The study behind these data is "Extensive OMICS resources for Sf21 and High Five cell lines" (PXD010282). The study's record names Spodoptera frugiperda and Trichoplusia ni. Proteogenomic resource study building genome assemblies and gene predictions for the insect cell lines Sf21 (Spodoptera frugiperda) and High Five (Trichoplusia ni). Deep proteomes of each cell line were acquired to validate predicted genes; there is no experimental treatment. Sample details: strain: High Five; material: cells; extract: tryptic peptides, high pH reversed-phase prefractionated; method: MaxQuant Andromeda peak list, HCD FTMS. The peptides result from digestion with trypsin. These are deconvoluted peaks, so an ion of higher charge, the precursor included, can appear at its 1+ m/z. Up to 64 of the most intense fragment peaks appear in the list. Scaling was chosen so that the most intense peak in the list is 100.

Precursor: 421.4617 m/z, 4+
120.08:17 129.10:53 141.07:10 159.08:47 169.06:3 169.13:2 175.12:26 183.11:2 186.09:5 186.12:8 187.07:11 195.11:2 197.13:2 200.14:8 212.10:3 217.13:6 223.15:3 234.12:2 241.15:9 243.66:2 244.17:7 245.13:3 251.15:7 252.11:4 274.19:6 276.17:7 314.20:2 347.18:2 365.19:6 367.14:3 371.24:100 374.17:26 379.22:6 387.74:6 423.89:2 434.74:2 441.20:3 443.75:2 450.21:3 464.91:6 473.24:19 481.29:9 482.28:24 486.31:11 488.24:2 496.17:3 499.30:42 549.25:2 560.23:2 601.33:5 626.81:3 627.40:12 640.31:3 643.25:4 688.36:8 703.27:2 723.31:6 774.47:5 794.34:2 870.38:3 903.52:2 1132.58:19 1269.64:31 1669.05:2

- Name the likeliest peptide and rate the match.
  {"DANLHNDEFKQPVR": "confident, 99%"}

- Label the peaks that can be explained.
  175.12 -> y1; 274.19 -> y2; 371.24 -> y3; 186.12 -> y3^2; 499.30 -> y4; 627.40 -> y5; 314.20 -> y5^2; 774.47 -> y6; 387.74 -> y6^2; 903.52 -> y7; 1132.58 -> y9; 1269.64 -> y10; 423.89 -> y10^3; 187.07 -> b2; 481.29 -> y4-H2O; 482.28 -> y4-NH3; 379.22 -> y6-NH3^2; 626.81 -> y10-NH3^2; 169.06 -> b2-H2O; 159.08 -> a2; 169.13 -> internal PV-CO; 186.09 -> internal AN; 197.13 -> internal PV; 223.15 -> internal LH-CO; 251.15 -> internal LH; 252.11 -> internal HN; 276.17 -> internal FK; 365.19 -> internal NLH; 367.14 -> internal HND; 120.08 -> immonium F